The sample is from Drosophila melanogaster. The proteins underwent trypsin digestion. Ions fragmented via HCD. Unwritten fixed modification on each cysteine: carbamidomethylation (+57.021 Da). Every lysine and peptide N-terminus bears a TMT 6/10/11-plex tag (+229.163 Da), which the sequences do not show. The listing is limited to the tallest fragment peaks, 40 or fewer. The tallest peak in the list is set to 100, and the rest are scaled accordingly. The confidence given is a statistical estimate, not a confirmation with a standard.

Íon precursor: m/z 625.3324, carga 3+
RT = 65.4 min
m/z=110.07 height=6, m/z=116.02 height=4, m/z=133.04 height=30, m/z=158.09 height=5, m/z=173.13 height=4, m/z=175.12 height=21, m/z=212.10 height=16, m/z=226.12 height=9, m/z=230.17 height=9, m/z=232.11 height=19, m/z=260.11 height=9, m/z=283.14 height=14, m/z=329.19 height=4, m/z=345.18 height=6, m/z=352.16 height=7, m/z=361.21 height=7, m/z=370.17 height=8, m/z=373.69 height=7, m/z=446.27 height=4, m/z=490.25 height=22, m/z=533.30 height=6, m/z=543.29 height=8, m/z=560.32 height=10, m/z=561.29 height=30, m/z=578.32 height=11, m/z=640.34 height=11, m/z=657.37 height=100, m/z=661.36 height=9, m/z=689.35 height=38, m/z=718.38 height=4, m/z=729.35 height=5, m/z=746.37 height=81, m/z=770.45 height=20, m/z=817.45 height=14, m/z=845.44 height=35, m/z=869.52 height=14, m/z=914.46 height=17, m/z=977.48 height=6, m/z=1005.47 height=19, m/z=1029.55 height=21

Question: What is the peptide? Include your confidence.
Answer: {"MEAQGVCVIPNASIR": "almost certain, 99%"}

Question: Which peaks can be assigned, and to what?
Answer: 657.37 (y6), 746.37 (b5), 689.35 (b4), 845.44 (b6), 133.04 (Imm-C(cam)), 561.29 (b3), 490.25 (b2), 1029.55 (y9), 175.12 (y1), 770.45 (y7), 1005.47 (b7), 232.11 (int(VC-CO)), 212.10 (int(PN)), 817.45 (a6), 869.52 (y8), 283.14 (int(PNA)), 640.34 (y6-NH3), 560.32 (y5), 230.17 (intact tag), 260.11 (int(VC)), 661.36 (a4), 370.17 (int(PNAS)), 361.21 (b1), 977.48 (a7), 533.30 (a3), 158.09 (y1-NH3), 729.35 (b5-NH3), 446.27 (y4), 718.38 (a5), 329.19 (y6 2+)

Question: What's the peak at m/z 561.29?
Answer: The signal at m/z 561.29 corresponds to b3, namely the first 3 residues (MEA), charge 1+.